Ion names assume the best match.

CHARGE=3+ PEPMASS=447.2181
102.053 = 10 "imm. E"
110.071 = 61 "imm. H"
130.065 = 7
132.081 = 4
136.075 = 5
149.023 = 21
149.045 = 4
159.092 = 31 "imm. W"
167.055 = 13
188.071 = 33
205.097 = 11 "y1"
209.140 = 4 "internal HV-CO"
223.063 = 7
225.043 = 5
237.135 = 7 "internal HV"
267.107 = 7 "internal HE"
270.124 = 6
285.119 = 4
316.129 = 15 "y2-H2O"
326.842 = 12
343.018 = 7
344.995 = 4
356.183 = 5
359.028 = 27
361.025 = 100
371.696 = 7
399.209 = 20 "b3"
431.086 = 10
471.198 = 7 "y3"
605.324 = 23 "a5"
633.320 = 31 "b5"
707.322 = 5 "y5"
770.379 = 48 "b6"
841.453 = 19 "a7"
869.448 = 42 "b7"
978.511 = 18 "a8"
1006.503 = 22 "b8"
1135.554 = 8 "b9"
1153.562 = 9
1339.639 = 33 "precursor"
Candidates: {"RQNPHHVHEW": "99%"}
PTMs: none
Formula: C59H82N22O15
Theoretical neutral mass: 1338.6330 Da
Error: -0.4 ppm
Share of listed intensity explained: 59%
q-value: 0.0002
Protein match: Pre-mRNA-splicing factor SYF1 (XAB2, Q9HCS7)
Residues the ladder does not order: R1-N3, P4-H5

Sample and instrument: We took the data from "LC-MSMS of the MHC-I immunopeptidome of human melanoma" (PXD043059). Origin (species): Homo sapiens. The sample: extract: MHC class I immunoprecipitated peptides. The experiment did not involve protease digestion of the sample. Data were collected on orbitrap.